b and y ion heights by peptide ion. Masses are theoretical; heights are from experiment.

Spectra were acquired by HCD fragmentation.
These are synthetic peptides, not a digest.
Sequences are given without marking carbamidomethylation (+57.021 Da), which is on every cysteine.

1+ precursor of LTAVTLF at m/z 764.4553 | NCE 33
'215.139','1.00' "b2"
'279.170','0.32' "y2"
'286.176','0.38' "b3"
'385.245','0.25' "b4"
'486.292','0.43' "b5"
'599.376','0.13' "b6"

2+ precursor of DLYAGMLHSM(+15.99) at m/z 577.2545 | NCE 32
'166.053','0.06' "y1"
'229.118','0.69' "b2"
'253.085','0.09' "y2"
'390.144','0.61' "y3"
'392.182','0.28' "b3"
'463.199','0.06' "y8++"
'503.228','0.21' "y4"
'520.240','0.02' "b5"
'634.269','0.11' "y5"
'691.290','1.00' "y6"
'762.327','0.96' "y7"
'925.391','0.44' "y8"

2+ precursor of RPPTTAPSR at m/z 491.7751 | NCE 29
'175.119','0.36' "y1"
'254.161','0.02' "b2"
'359.204','0.05' "y3"
'365.198','0.07' "y7++"
'404.719','0.01' "b8++"
'413.725','0.48' "y8++"
'430.241','0.04' "y4"
'452.262','0.02' "b4"
'531.289','0.02' "y5"
'553.309','0.04' "b5"
'624.346','0.40' "b6"
'632.336','0.05' "y6"
'729.389','0.18' "y7"
'808.431','0.30' "b8"
'826.442','1.00' "y8"

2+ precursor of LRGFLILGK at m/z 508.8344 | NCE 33
'147.113','0.38' "y1"
'204.134','0.87' "y2"
'270.192','0.04' "b2"
'294.187','0.04' "b5++"
'317.218','0.34' "y3"
'350.729','0.02' "b6++"
'430.302','0.04' "y4"
'474.282','0.05' "b4"
'543.386','0.01' "y5"
'587.366','0.54' "b5"
'700.450','1.00' "b6"
'747.476','0.05' "y7"
'813.535','0.51' "b7"
'870.556','0.30' "b8"